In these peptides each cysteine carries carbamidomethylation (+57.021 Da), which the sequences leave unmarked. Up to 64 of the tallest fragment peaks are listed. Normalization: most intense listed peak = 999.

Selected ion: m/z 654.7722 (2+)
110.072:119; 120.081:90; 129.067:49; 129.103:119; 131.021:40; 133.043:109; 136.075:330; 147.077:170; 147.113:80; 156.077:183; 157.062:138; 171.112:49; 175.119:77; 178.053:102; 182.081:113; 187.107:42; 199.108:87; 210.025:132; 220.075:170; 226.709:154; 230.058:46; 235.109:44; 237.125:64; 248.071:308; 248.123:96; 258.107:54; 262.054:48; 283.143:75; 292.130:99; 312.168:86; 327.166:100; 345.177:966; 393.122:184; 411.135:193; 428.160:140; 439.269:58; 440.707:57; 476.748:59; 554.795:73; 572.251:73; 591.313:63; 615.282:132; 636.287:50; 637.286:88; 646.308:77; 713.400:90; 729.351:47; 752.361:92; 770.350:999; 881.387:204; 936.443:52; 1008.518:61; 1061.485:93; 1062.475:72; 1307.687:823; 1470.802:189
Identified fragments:
y1 +H: 156.077
y3 +GV: 312.168
y5 +ME: 572.251
y7 +PT: 770.350
b2 +CS: 248.071
b3 +Y: 411.135
y8-NH3: 881.387
y8-H2O^2: 440.707
b2-H2O: 230.058
b3-H2O: 393.122
a1: 133.043
a2: 220.075
internal QPT: 327.166
internal PTMEGV: 615.282
Imm-H: 110.072
Imm-Y: 136.075
Proposed peptide: CSYQPTMEGVH
ID confidence: 99%
Mods: only the fixed ones; Formula: C54H81N15O19S2; Calculated mass: 1307.5275 Da; Precursor error: +1.8 ppm; Bonds covered: 6 of 10; Organism: Homo sapiens; Termini: one end was not made by the enzyme; Order not shown by the fragments: C1-S2, P5-T6, M7-E8, G9-V10

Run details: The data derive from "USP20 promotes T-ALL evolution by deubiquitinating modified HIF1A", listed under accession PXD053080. The sample is from Homo sapiens. Sample conditions: material: cell lysate immunoprecipitate; genotype: USP20-Flag overexpression; treatment: anti-Flag (USP20-Flag) pull-down. The proteins were cleaved with trypsin. The mass spectrometer used for acquisition was Orbitrap Exploris 480. Processing: isotope clusters collapsed and converted to charge 1; other peaks left as measured.